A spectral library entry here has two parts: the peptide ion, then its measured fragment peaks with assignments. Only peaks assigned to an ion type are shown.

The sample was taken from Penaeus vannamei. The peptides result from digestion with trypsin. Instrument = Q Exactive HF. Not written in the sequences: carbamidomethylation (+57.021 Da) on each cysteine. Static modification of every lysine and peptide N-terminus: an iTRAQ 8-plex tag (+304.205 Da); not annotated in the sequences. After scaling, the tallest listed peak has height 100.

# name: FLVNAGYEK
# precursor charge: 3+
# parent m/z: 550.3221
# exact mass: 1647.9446
peak	mz	Intensity [%]	assignment
1	136.08	100	immonium Y
2	451.32	89	y1
3	565.36	64	b2
4	580.36	33	y2
5	664.43	24	b3
6	743.42	12	y3
7	778.48	21	b4
8	906.53	16	b6
Reliability: high

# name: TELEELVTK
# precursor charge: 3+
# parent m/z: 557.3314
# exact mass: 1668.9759
peak	mz	Intensity [%]	assignment
1	102.06	31	immonium E
2	173.13	5	internal VT-CO
3	201.12	8	internal VT
4	215.14	8	internal EL-CO
5	241.08	6	internal EE-H2O
6	243.13	12	internal EL
7	259.09	13	internal EE
8	276.68	7	y2++
9	305.21	14	tag ion
10	372.18	5	internal ELE
11	406.26	9	b1
12	451.32	67	y1
13	535.30	37	b2
14	552.36	97	y2
15	648.39	34	b3
16	651.43	29	y3
17	764.52	6	y4
18	777.43	44	b4
19	906.47	100	b5
20	1019.55	26	b6
Reliability: high

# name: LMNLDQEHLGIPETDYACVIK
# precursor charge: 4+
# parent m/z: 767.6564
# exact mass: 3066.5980
peak	mz	Intensity [%]	assignment
1	110.07	13	immonium H
2	133.04	16	immonium C(cam)
3	136.08	100	immonium Y
4	380.19	7	internal EHL
5	418.29	13	b1
6	443.18	21	internal PETD
7	451.31	66	y1
8	564.40	63	y2
9	643.32	12	b8++
10	663.47	11	y3
11	699.87	10	b9++
12	728.38	41	b10++
13	784.92	42	b11++
14	823.50	14	y4
15	960.50	9	y14++
16	1006.01	25	b15++
17	1006.51	36	b15++ iso1
18	1568.84	11	b11
Reliability: high

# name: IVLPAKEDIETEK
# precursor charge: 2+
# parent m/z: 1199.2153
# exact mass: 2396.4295
peak	mz	Intensity [%]	assignment
1	305.21	31	tag ion
2	390.30	17	a1
3	418.29	100	b1
4	451.32	29	y1
5	489.37	8	a2
6	517.36	88	b2
7	580.36	5	y2
8	602.45	10	a3
9	630.45	73	b3
10	681.41	12	y3
11	737.95	4	b8++
12	810.45	6	y4
13	845.47	5	internal PAKED
14	884.50	13	y10++
15	923.53	14	y5
16	941.04	5	y11++
17	990.58	7	y12++
18	1167.60	5	y7
19	1230.84	4	b6
20	1474.90	7	b8
21	1717.03	3	b10
22	1768.00	27	y10
23	1881.07	7	y11
24	1980.15	7	y12
Reliability: high